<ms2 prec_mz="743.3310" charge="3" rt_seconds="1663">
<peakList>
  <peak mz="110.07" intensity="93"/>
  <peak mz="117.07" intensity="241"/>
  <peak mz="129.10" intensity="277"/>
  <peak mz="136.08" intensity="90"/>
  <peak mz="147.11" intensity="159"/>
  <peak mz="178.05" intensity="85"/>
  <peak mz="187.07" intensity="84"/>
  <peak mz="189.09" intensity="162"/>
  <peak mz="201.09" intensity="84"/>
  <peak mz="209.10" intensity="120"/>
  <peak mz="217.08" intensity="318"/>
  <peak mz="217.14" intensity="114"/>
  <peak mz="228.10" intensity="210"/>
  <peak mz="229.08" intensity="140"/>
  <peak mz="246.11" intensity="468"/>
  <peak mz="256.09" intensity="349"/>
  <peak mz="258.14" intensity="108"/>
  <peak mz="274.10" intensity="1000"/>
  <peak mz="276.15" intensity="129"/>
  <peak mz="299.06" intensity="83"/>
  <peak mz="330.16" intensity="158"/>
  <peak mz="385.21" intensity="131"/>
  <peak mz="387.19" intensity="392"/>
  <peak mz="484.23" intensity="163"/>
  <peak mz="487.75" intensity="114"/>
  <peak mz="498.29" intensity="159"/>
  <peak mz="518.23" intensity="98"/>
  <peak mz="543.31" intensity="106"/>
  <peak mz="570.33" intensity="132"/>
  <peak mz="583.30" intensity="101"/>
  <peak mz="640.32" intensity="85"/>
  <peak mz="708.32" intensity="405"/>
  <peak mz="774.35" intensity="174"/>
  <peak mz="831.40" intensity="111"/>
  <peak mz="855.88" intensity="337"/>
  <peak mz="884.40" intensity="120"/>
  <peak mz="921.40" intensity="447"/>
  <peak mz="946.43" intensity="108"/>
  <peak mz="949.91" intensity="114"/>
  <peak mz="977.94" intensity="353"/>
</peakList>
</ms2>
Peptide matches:
- (cam)-SEIMYTDEKQDQC(cam)GPLEK - likely
- SE(cam)IMYTDEKQDQC(cam)GPLEK - unlikely
These differ only in where the modification sits.
Precursor neutral mass: 2226.971 Da
What each peak is, assuming the first: 117.07 (a1); 129.10 (y1-18); 136.08 (imm(Y)); 147.11 (y1); 189.09 (int(TD-28)); 217.08 (int(TD)); 246.11 (a2); 256.09 (b2-18); 258.14 (y2-18); 274.10 (b2); 276.15 (y2); 387.19 (b3); 518.23 (b4); 543.31 (y5); 774.35 (y13^2+); 831.40 (y7); 855.88 (y14^2+); 921.40 (y15^2+); 946.43 (y8); 977.94 (y16^2+)

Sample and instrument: Species of origin: Equus caballus. The sample: material: pregnant mare serum gonadotropin product; product: company A. The digest was prepared with trypsin. The instrument in this experiment was Q Exactive.